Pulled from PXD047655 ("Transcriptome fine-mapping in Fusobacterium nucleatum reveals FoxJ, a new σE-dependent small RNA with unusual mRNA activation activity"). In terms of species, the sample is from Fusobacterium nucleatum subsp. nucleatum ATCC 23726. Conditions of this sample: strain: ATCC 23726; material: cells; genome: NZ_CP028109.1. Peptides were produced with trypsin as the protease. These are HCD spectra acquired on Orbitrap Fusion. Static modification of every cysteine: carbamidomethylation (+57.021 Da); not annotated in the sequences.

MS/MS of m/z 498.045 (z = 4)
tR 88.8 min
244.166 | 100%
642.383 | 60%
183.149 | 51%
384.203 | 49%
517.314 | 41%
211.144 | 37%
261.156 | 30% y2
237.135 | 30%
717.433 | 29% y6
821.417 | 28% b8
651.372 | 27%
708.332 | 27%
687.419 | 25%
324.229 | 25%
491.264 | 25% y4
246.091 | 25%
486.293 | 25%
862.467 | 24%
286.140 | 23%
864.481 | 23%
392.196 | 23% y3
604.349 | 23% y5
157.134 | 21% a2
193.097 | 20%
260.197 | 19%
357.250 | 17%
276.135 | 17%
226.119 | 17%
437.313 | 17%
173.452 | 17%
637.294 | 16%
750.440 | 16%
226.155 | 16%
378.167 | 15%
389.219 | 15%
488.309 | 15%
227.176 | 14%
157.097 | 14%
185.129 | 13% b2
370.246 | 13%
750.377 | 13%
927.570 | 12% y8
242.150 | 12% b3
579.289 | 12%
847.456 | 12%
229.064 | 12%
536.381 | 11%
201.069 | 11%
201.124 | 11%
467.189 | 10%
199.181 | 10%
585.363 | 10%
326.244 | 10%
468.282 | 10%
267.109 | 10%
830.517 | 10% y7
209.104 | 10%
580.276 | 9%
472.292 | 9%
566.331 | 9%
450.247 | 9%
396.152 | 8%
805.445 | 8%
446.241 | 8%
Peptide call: IAGIAHEELKPIIIVMNK - 99%
Modifications: none
Chemical formula: C91H157N23O24S
Calculated monoisotopic mass: 1988.1493 Da
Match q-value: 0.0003
From protein: GTPase Der (der, D5RC56)
Location: 279-296
Neutral mass: 1988.151 Da
Order taken from the database: I1-A2, I4-E8, L9-K10, N17-K18
Likely interfering peptide: KIQFIGYGVELPK, 3+, precursor 497.96. Ions: y2 244.17, y3 357.25, b3 370.25, y4 486.29, b4 517.31, y5 585.36, y6 642.38, b6 687.42, y7 805.45, y8 862.47